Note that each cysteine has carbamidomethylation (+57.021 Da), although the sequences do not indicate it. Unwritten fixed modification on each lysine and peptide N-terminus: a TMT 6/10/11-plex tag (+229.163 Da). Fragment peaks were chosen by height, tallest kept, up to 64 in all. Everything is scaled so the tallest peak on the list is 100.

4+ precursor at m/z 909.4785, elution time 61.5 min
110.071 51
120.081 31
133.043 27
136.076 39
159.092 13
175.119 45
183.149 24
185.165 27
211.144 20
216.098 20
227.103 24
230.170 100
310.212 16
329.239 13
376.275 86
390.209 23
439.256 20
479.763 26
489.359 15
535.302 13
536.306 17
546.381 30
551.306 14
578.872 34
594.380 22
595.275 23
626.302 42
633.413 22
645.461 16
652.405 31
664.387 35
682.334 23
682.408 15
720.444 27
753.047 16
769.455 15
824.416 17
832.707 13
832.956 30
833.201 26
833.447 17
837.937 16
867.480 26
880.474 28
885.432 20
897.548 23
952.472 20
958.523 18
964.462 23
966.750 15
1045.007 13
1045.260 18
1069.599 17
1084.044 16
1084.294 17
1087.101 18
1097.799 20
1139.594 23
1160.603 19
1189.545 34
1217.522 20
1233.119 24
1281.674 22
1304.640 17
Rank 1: HTTIFEVLPEKADRDQYELLCLDNTR, possible
Measured neutral mass: 3633.885 Da
Peak labels:
  110.071 H immonium
  120.081 F immonium
  133.043 C(cam) immonium
  136.076 Y immonium
  175.119 y1
  230.170 intact tag
  310.212 int(VLP)
  390.209 y3
  439.256 int(EVLP)
  479.763 b6²⁺
  682.408 b4
  958.523 b6
  1233.119 y18²⁺

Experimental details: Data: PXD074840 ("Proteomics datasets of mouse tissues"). organism=Mus musculus. Recorded for this sample: strain: C57BL/6N; sex: male and female mixed in TMT set. For digestion, trypsin was used. The instrument in this experiment was Orbitrap Exploris 240; ions were fragmented by HCD.